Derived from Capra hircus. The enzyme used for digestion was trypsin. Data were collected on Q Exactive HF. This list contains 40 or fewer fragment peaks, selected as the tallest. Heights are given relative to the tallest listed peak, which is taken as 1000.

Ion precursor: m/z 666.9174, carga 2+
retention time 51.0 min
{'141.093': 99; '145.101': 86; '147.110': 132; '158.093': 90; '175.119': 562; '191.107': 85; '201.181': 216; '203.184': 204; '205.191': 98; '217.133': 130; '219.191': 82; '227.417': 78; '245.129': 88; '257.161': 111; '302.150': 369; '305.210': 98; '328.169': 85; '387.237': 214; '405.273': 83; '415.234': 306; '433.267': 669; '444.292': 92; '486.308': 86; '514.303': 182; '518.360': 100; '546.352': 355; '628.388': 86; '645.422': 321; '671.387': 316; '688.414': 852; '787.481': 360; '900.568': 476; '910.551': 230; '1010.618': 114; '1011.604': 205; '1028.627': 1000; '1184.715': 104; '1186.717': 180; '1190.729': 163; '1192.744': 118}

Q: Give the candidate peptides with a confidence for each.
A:
1) (itraq8)-QLVPFGLVR, 0.99

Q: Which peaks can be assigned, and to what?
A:
ion	m/z
y1-NH3	158.093
y1	175.119
internal PF-CO	217.133
internal PF	245.129
y2-NH3	257.161
internal PFG	302.150
whole tag	305.210
a1	405.273
internal PFGL	415.234
b1	433.267
y4	444.292
internal PFGLV	514.303
a2	518.360
b2	546.352
b3-NH3	628.388
b3	645.422
y6-NH3	671.387
y6	688.414
y7	787.481
y8	900.568

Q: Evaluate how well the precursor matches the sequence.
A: Referenced to the computed m/z of 666.9189, the error is -2.2 ppm.

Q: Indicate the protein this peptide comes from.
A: NADPH:adrenodoxin oxidoreductase, mitochondrial (FDXR, A0A452EV68), residues 72 to 80; the same sequence is also encoded elsewhere (other genes: 3).

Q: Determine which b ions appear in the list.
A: b1, b2 and b3.